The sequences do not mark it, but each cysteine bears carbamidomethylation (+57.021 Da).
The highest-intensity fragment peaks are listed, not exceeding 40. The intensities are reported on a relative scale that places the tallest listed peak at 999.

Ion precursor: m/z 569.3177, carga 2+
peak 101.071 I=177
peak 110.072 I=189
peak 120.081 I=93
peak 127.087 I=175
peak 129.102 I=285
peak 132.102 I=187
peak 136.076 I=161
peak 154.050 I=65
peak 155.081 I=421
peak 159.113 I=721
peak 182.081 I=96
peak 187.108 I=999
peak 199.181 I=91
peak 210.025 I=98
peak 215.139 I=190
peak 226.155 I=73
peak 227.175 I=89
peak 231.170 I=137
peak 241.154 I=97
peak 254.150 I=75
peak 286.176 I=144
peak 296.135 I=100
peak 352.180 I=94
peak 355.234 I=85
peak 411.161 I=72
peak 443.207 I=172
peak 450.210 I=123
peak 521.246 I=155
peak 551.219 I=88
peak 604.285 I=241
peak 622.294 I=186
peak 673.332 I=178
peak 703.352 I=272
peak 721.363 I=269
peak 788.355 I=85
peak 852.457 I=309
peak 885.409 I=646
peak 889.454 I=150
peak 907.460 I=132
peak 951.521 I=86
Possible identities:
1) SVVPSHQATVL (moderate)
Precursor neutral mass: 1136.621 Da
Annotation: 101.07 = Q immonium, 110.07 = H immonium, 132.10 = y1, 159.11 = a2, 187.11 = b2, 231.17 = y2, 286.18 = b3, 450.21 = int(PSHQ), 521.25 = int(PSHQA), 622.29 = int(PSHQAT), 852.46 = y8, 889.45 = b9-H2O, 907.46 = b9, 951.52 = y9

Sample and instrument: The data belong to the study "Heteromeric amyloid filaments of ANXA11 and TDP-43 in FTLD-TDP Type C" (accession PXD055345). The sample is from Homo sapiens. Conditions of this sample: material: prefrontal cortex, sarkosyl-insoluble filament extract; clinical group: FTLD-TDP type C; extract: sarkosyl-insoluble, chymotrypsin digest; fraction: 2. Proteins were digested with chymotrypsin. MS instrument: Q Exactive Plus | fragmentation: HCD.